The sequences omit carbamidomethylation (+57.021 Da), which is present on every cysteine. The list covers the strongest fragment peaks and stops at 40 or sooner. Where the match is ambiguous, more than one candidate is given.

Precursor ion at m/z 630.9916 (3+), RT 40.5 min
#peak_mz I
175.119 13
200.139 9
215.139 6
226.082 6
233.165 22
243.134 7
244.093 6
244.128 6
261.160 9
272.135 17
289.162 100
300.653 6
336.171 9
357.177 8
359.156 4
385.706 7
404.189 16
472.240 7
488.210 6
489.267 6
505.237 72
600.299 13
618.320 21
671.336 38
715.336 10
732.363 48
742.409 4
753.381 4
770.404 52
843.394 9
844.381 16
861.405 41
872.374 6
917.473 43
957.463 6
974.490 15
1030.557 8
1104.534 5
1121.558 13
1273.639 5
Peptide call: KDDIQAVFIENITDNR
Probability: 99%
Could also be: none close
Modifications: none; Monoisotopic mass: 1889.9483 Da; Mass error: +2.5 ppm; Matched intensity: 98%; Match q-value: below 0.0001; Measured neutral mass: 1889.953 Da
Fragment matches: 175.119 y1, 289.162 y2, 404.189 y3, 505.237 y4, 618.320 y5, 732.363 y6, 861.405 y7, 974.490 y8, 1121.558 y9, 244.128 b2, 359.156 b3, 472.240 b4, 600.299 b5, 300.653 b5++, 671.336 b6, 336.171 b6++, 770.404 b7, 385.706 b7++, 917.473 b8, 1030.557 b9, 1273.639 b11, 272.135 y2-NH3, 488.210 y4-NH3, 715.336 y6-NH3, 843.394 y7-H2O, 844.381 y7-NH3, 957.463 y8-NH3, 1104.534 y9-NH3, 753.381 b7-NH3, 742.409 a7, 215.139 internal IT, 226.082 internal EN-H2O, 233.165 internal FI-CO, 243.134 internal IE, 244.093 internal EN, 261.160 internal FI, 357.177 internal DIQ, 489.267 internal VFIE

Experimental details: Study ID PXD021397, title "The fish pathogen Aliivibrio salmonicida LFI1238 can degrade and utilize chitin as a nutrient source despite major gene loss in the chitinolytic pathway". The biological material was derived from Aliivibrio salmonicida LFI1238. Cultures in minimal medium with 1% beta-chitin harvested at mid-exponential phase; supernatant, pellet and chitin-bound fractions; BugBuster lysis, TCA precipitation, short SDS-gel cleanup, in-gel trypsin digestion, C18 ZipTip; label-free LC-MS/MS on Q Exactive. Cleaved with trypsin. Fragmentation by HCD; spectra measured on Q Exactive.